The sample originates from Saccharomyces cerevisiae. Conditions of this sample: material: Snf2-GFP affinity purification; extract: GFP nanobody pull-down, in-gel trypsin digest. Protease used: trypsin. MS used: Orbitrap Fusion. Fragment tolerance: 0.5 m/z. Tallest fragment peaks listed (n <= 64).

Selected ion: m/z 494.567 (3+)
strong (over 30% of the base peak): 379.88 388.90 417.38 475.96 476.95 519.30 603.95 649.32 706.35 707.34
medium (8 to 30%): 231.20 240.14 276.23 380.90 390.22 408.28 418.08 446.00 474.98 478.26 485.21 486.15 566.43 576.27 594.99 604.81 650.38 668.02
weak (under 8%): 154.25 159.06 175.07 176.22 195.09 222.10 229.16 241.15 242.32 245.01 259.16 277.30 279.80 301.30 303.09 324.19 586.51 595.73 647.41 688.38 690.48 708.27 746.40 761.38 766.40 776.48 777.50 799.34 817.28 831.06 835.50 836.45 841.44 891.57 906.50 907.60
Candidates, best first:
1. FKE[+57.0215]EDEKESQR (confidence 30%)
2. FKEE[+57.0215]DEKESQR (confidence 30%)
3. FKEED[+57.0215]EKESQR (confidence 15%)
Too few site-determining ions to place the modification firmly.
Measured neutral mass: 1480.679 Da
Assignments (first sequence):
mz,ion
175.07,y1+
259.16,b2-NH3+
276.23,b2+
303.09,y2+
324.19,y5++
388.90,y6++
390.22,y3+
418.08,b6++
446.00,y10+++ or y7++
519.30,y4+
594.99,y9-H2O++
603.95,y9++
647.41,y5+
668.02,y10++
688.38,b5-H2O+
706.35,b5+
707.34,b5+ isotope
776.48,y6+
777.50,y6+ isotope
817.28,b6-H2O+
835.50,b6+
836.45,b6+ isotope
891.57,y7+